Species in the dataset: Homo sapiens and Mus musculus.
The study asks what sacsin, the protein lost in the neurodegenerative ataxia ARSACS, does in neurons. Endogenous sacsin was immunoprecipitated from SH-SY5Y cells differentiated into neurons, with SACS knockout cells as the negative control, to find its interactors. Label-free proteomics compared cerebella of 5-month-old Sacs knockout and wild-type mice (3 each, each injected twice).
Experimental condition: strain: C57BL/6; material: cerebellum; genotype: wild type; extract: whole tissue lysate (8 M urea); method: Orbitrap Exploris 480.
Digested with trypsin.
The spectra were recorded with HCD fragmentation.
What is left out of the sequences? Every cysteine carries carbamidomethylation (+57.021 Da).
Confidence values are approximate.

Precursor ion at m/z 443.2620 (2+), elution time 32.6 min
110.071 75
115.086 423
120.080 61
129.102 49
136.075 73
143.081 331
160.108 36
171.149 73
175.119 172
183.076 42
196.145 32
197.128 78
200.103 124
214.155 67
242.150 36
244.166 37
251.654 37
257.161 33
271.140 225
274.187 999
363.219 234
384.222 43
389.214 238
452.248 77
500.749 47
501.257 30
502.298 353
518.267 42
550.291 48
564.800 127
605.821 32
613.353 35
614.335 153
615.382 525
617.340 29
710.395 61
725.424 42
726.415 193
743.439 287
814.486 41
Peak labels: 175.119 is y1 | 274.187 is y2 | 389.214 is y3 | 502.298 is y4 | 251.654 is y4^2 | 615.382 is y5 | 743.439 is y6 | 143.081 is b2 | 271.140 is b3 | 384.222 is b4 | 257.161 is y2-17 | 725.424 is y6-18 | 726.415 is y6-17 | 363.219 is y6-18^2 | 115.086 is a2 | 200.103 is AQ internal | 214.155 is QL-28 internal | 242.150 is QL internal
Assignment: AAQLLDVR, 99%
Chemical formula: C38H68N12O12 | Matched intensity: 77% | Cleavages seen: 6 of 7